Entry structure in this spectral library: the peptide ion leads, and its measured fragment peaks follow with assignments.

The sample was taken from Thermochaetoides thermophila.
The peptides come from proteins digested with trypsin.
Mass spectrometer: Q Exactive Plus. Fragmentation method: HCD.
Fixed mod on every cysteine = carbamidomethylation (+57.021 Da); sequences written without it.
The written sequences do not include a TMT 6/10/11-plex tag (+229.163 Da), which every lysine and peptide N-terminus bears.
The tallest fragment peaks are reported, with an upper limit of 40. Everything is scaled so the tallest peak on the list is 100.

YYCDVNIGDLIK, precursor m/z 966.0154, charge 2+
110.071 4
136.075 4 imm. Y
173.465 9
175.118 8
230.170 34 cleaved tag
248.180 13
315.258 4
343.254 6
365.238 5 a1+
373.255 9
376.274 19 y1+
393.232 13 b1+
489.358 6 y2+
556.295 5 b2+
602.443 18 y3+
724.435 7
724.936 100
731.374 9
774.490 12 y5+
831.352 25 b4+
844.460 5
887.573 5 y6+
930.419 8 b5+
944.831 4
945.163 11
957.009 4 precursor-H2O++
957.512 7 precursor-NH3++
1001.616 8 y7+
1044.462 12 b6+
1076.615 10
1100.682 8 y8+
1106.619 8
1157.546 7 b7+
1291.748 6
1294.746 5
1329.593 13 b9+
1375.741 4 y10+
1442.672 5 b10+
1448.863 54
1538.808 4 y11+
Estimated confidence: high

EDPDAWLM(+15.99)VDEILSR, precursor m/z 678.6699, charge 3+
120.080 25
136.075 16
159.091 81 imm. W
173.461 12
173.471 37
175.118 12 y1+
187.086 10
230.169 25 cleaved tag
243.133 11 internal EI
248.180 14
262.150 9 y2+
303.176 21
376.275 48
463.306 17
473.327 12
474.238 32 b2+
475.341 10
488.318 12 y4+
489.358 11
530.349 22
603.399 12
617.359 23 y5+
669.383 15
686.319 44 b4+
732.390 44 y6+
757.355 100 b5+
758.425 9
759.425 9
802.765 14
803.101 23
827.479 10
831.457 48 y7+
845.451 10
914.494 55 y8-CH4SO+
927.459 10
943.432 60 b6+
978.487 35 y8+
990.546 13
1027.580 18 y9-CH4SO+
1931.427 11
Estimated confidence: high

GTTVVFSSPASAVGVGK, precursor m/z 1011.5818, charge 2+
112.453 9
136.075 8
173.468 100
175.118 9
230.170 51 cleaved tag
248.180 40
376.274 31 y1+
388.238 8 b2+
433.296 29 y2+
489.286 20 b3+
560.360 9 a4+
588.353 31 b4+
589.385 28 y4+
603.400 11
613.649 9
652.338 9
652.844 11
687.423 34 b5+
759.492 8 y6+
834.488 14 b6+
835.494 18
883.939 9
921.522 12 b7+
922.527 15
1003.083 17
1008.557 16 b8+
1009.557 19 b8+ isotope
1014.617 22 y9+
1015.617 24 y9+ isotope
1042.504 9
1102.647 11
1134.634 8
1144.681 14
1145.686 20
1188.681 20 y11+
1335.735 14 y12+
1336.755 31
1434.799 12 y13+
1435.803 16 y13+ isotope
1931.638 14
Estimated confidence: high